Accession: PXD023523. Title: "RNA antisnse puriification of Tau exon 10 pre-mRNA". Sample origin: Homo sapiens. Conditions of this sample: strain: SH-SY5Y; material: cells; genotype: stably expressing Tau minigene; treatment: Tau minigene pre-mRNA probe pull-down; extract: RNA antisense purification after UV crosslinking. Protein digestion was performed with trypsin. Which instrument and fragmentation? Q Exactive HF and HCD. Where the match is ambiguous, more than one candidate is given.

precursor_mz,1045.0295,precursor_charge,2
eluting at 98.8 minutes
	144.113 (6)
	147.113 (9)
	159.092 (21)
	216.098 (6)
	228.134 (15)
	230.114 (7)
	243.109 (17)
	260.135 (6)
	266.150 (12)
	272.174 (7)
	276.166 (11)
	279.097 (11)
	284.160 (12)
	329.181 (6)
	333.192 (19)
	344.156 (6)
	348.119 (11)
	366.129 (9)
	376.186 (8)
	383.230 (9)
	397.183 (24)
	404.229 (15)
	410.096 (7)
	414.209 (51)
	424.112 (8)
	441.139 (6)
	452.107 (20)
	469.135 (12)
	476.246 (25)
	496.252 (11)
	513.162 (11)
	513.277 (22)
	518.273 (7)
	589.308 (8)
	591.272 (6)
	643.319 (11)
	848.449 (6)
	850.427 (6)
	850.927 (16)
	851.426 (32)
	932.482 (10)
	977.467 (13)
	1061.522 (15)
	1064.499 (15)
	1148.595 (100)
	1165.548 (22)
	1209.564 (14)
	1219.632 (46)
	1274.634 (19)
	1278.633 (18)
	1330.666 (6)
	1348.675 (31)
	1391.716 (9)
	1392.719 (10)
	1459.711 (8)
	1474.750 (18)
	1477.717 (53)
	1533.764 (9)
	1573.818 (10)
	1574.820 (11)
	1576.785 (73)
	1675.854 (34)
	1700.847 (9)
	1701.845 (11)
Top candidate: NQK(carb)VVEEAPSIFLDAETR (confidence 90%)
Modifications: carbamylation on K3
Calculated mass: 2088.0487 Da
Share of listed intensity explained: 52%
Bonds covered: 11 of 17
Taxon: Homo sapiens
Neutral mass: 2088.044 Da
Order taken from the database: N1-Q2, P9-I11, F12-L13, A15-E16, T17-R18
What each peak is: b2+ at 243.109, y2+ at 276.166, int. FLD at 376.186, b3-NH3+ at 397.183, b3+ at 414.209, y4+ at 476.246, b4-NH3+ at 496.252, b4+ at 513.277, y5+ at 591.272, y7+ at 851.426, y10+ at 1148.595, y11+ at 1219.632, y12-H2O+ at 1330.666, y12+ at 1348.675, y13-H2O+ at 1459.711, y13+ at 1477.717, y14+ at 1576.785, y15+ at 1675.854